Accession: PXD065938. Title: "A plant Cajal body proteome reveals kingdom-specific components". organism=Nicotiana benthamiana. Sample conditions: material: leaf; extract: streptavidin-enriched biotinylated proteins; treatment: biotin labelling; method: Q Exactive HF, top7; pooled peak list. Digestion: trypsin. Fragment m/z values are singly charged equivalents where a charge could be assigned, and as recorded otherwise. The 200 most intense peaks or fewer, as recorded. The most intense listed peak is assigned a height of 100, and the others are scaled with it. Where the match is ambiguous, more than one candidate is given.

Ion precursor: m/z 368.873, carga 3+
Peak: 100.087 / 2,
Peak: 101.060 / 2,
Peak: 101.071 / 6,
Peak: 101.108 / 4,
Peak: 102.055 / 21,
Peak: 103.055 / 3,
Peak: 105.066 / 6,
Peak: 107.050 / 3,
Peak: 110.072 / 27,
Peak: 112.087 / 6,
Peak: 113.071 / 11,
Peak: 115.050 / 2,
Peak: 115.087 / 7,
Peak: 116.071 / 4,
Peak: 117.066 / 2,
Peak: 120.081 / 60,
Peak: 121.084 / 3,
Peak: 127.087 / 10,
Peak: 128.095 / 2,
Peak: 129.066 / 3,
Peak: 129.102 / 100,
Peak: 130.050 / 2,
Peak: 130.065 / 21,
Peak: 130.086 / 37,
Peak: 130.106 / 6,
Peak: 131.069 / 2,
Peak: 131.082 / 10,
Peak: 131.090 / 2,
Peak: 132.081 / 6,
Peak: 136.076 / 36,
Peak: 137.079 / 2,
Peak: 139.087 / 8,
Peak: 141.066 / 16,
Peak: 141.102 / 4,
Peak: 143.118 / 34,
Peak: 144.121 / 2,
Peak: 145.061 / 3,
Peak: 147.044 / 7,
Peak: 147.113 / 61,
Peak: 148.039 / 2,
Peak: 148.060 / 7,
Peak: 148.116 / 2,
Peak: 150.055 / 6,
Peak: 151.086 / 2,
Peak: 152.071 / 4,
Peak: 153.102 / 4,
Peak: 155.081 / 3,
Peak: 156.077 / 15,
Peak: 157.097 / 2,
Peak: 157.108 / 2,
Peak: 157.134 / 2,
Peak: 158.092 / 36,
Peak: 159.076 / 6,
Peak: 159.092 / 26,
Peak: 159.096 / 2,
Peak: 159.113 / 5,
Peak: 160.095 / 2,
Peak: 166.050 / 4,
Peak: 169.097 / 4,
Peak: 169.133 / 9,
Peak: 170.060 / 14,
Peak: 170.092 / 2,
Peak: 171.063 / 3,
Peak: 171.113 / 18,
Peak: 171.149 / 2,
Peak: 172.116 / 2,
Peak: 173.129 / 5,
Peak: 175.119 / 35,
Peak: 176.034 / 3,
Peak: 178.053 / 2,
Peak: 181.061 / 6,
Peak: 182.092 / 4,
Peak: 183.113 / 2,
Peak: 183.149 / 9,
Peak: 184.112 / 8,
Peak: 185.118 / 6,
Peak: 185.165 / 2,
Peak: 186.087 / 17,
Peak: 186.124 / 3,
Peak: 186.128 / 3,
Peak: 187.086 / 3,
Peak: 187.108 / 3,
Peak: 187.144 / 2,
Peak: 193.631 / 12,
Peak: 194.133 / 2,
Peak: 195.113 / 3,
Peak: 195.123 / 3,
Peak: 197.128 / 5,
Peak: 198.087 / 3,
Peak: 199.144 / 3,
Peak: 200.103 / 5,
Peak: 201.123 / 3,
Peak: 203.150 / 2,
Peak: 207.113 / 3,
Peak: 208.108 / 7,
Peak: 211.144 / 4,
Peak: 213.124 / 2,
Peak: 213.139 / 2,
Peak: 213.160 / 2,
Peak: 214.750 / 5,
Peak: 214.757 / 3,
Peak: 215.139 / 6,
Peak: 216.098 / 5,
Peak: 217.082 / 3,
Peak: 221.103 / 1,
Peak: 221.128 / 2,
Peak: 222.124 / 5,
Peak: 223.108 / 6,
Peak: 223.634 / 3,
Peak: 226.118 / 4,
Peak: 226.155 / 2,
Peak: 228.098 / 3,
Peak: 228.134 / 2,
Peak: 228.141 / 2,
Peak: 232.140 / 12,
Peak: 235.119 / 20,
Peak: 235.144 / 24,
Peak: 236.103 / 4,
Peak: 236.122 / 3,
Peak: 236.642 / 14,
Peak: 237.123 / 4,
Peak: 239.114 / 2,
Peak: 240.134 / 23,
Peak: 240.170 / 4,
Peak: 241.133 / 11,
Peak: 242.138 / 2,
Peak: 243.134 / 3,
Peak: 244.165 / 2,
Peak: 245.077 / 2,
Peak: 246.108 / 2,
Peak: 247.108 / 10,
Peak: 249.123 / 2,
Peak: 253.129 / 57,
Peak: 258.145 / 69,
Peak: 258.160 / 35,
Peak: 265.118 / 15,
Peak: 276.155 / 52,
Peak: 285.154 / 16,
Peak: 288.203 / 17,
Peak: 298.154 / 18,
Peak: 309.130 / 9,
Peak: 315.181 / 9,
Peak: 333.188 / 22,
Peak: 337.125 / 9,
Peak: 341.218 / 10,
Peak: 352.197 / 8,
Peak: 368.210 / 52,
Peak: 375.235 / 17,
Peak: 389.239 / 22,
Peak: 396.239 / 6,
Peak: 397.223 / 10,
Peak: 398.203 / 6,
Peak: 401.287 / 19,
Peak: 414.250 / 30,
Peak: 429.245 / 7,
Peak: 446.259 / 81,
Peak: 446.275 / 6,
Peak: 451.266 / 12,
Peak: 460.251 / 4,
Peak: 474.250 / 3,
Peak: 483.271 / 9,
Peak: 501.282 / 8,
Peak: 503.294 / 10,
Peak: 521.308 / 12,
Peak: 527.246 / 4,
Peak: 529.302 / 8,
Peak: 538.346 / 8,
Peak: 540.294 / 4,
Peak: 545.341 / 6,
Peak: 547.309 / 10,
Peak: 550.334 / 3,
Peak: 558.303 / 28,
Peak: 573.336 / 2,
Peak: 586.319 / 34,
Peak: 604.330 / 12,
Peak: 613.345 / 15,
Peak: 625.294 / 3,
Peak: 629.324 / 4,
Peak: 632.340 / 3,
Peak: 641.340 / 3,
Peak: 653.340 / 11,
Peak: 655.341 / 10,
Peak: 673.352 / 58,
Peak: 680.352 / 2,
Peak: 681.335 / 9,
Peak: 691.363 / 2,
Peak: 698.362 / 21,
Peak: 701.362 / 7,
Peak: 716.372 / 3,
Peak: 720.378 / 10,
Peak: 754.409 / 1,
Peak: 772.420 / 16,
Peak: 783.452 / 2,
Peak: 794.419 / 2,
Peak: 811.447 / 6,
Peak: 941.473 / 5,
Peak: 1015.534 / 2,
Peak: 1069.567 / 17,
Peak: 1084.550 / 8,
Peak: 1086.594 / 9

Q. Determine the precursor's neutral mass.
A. 1103.597 Da [(m/z − 1.00728) × 3].

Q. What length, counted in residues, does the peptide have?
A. 10 amino acid residues.

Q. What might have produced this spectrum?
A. KWVSGTGIEK 99%

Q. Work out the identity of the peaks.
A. y(1) 147.11 | y(2) 276.16 | y(3) 389.24 | y(3)(2+) 195.12 | y(4) 446.26 | y(4)(2+) 223.63 | y(5) 547.31 | y(6) 604.33 | y(7) 691.36 | b(2) 315.18 | b(2)(2+) 158.09 | b(3) 414.25 | b(4) 501.28 | b(5) 558.30 | b(7) 716.37 | y(1)-H2O 129.10 | y(1)-NH3 130.09 | y(2)-H2O 258.15 | y(5)-H2O 529.30 | y(6)-H2O 586.32 | y(7)-H2O 673.35 | y(8)-H2O 772.42 | b(2)-NH3 298.15 | b(3)-H2O 396.24 | b(3)-NH3 397.22 | b(4)-H2O 483.27 | b(5)-H2O 540.29 | b(6)-H2O 641.34 | b(7)-H2O 698.36 | b(8)-H2O 811.45 | b(9)-NH3 941.47 | a(1) 101.11 | internal GTG-H2O 198.09 | internal GTG 216.10 | internal SGT-H2O 228.10 | internal SGT 246.11 | imm. E 102.06 | imm. W 159.09 | y(1) 13C 148.12 | imm. W 13C 160.10

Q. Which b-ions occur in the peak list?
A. b2, b3, b4, b5 and b7.

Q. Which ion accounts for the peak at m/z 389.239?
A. The signal at m/z 389.239 corresponds to y(3), namely the last 3 residues (IEK), charge 1+.